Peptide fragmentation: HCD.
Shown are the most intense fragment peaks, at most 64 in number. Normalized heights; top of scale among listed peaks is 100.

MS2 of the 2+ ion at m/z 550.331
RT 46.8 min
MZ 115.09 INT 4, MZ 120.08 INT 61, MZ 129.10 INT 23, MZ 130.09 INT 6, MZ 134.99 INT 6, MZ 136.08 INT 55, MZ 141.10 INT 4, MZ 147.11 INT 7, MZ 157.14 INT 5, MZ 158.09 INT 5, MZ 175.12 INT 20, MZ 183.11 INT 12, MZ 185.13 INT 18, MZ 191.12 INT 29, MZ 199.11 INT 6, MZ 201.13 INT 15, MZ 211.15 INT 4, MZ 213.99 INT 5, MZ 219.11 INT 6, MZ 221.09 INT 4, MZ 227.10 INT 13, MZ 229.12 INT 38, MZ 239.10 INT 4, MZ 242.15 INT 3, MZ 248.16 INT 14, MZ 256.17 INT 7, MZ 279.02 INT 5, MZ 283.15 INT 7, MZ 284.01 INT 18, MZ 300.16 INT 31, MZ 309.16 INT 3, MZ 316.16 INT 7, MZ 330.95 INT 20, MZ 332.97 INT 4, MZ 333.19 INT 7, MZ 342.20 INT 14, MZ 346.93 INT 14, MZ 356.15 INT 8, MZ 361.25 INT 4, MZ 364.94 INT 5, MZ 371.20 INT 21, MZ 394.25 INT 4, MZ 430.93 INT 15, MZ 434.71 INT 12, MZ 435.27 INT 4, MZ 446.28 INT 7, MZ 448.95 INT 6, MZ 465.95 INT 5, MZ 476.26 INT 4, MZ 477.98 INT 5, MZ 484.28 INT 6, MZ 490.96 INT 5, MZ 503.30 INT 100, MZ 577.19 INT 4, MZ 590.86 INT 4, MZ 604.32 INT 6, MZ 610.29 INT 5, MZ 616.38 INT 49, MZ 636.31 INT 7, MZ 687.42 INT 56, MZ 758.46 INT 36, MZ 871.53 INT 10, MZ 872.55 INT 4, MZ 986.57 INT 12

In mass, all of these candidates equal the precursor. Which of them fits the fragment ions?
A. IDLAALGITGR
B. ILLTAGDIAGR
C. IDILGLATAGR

Choose A, IDLAALGITGR.

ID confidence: high
Interpreted peaks: 175.12 is y1; 333.19 is y3; 446.28 is y4; 503.30 is y5; 616.38 is y6; 687.42 is y7; 758.46 is y8; 986.57 is y10; 229.12 is b2; 342.20 is b3; 484.28 is b5; 158.09 is y1-NH3; 316.16 is y3-NH3; 201.13 is a2; 157.14 is int. LA-CO; 185.13 is int. LA; 242.15 is int. ALG; 256.17 is int. LAA; 300.16 is int. DLA; 371.20 is int. DLAA